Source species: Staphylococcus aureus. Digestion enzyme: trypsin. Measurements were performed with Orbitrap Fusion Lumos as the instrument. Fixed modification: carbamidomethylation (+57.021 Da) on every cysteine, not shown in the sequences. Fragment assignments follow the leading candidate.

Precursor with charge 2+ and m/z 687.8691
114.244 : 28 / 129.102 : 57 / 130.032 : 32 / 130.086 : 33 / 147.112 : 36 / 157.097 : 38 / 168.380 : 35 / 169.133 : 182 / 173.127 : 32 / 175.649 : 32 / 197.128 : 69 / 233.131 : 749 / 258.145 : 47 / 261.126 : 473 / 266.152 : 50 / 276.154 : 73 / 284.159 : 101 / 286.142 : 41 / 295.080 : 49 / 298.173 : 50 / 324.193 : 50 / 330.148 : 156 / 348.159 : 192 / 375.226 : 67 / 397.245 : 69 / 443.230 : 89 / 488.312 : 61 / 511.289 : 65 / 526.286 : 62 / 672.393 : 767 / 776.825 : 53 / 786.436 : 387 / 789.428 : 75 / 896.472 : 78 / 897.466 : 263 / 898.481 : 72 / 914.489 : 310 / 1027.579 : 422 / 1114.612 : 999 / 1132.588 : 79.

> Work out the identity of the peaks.
147.112	y1 +K
276.154	y2 +E
375.226	y3 +V
488.312	y4 +L
672.393	y6 +PS
786.436	y7 +N
914.489	y8 +Q
1027.579	y9 +I
1114.612	y10 +S
261.126	b2 +M[+15.9949]L
348.159	b3 +S
129.102	y1-H2O
130.086	y1-NH3
258.145	y2-H2O
897.466	y8-NH3
197.128	b2-CH4SO
284.159	b3-CH4SO
330.148	b3-H2O
397.245	b4-CH4SO
443.230	b4-H2O
233.131	a2
526.286	internal PSLVE

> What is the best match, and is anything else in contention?
M[+15.9949]LSIQNPSLVEK (99%)

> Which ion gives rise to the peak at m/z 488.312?
The ion observed at m/z 488.312 is y4. It represents the last 4 residues (LVEK), charge 1+.

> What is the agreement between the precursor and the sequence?
Using the theoretical m/z of 687.8685, one obtains an error of +0.9 ppm.

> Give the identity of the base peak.
m/z 1114.612 is assigned as y10, that is, the last 10 residues (SIQNPSLVEK), charge 1+.